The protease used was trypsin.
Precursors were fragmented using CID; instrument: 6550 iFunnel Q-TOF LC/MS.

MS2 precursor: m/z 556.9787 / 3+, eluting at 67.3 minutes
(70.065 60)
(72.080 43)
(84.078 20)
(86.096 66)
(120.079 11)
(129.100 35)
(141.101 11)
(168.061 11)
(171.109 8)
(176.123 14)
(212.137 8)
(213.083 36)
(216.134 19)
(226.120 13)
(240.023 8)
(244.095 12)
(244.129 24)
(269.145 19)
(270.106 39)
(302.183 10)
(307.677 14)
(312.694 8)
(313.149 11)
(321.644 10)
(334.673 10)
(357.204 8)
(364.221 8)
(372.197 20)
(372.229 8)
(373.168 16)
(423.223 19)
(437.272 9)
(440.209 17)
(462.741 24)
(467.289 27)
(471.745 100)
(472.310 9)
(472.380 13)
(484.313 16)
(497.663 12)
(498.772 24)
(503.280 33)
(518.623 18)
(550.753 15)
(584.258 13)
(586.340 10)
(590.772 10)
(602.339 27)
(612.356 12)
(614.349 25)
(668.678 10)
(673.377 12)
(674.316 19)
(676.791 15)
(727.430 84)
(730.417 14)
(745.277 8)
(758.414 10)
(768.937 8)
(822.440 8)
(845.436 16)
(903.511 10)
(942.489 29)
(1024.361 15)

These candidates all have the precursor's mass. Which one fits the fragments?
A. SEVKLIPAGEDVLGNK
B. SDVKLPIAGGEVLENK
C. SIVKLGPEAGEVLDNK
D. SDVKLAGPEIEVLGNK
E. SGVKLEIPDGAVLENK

Option E: SGVKLEIPDGAVLENK. Tally of matched b and y ions: 1 for A, 4 for B, 2 for C, 3 for D and 15 for E.

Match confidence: 99%
Marked peaks: 471.745 y9(2+), 727.430 b7, 86.096 imm. L/I, 70.065 imm. P, 72.080 imm. V, 270.106 int PDG, 503.280 y4, 942.489 y9, 467.289 b5-18, 602.339 y5, 614.349 b6, 462.741 y9-18(2+), 244.129 b3, 498.772 b10(2+), 216.134 a3, 423.223 y8(2+), 484.313 int KLEI, 845.436 y8, 373.168 y3-17, 730.417 y7, 307.677 b6(2+), 226.120 b3-18, 673.377 y6, 372.229 b4, 364.221 b7(2+)